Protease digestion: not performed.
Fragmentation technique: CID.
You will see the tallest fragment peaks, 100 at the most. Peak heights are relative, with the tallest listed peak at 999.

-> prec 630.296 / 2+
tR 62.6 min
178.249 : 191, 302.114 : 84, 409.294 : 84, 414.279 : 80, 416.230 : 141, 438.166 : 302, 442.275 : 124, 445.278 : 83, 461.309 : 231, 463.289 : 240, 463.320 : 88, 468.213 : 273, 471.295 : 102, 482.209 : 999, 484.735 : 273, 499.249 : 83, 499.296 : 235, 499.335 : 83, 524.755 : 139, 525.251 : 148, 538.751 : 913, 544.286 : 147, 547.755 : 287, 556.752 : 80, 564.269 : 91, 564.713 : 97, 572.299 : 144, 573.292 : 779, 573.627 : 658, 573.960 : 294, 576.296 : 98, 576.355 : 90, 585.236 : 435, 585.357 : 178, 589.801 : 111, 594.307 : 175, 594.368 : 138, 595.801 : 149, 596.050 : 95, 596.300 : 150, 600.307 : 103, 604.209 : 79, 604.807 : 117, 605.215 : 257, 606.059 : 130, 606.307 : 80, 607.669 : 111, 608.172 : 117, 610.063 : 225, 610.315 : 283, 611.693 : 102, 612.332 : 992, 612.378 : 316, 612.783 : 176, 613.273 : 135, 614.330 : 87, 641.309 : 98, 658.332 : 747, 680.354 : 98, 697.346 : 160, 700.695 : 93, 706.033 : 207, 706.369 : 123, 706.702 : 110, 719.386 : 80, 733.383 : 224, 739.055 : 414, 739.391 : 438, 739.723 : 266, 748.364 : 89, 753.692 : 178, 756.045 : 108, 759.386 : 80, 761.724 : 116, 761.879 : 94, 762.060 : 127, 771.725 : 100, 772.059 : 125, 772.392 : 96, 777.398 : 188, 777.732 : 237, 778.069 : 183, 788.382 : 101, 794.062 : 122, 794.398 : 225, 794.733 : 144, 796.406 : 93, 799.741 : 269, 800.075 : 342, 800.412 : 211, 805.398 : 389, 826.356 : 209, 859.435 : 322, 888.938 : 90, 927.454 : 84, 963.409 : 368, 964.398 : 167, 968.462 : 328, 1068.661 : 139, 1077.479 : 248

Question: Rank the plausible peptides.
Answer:
1. QYYFNQHIF, very strong, 99%

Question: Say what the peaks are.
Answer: 416.230 y3, 544.286 y4, 658.332 y5, 805.398 y6, 968.462 y7, 484.735 y7^2+, 547.755 b8^2+, 641.309 y5-17, 438.166 b3-17, 585.236 b4-17, 826.356 b6-18, 963.409 b7-18, 964.398 b7-17, 482.209 b7-18^2+, 1077.479 b8-17, 538.751 b8-18^2+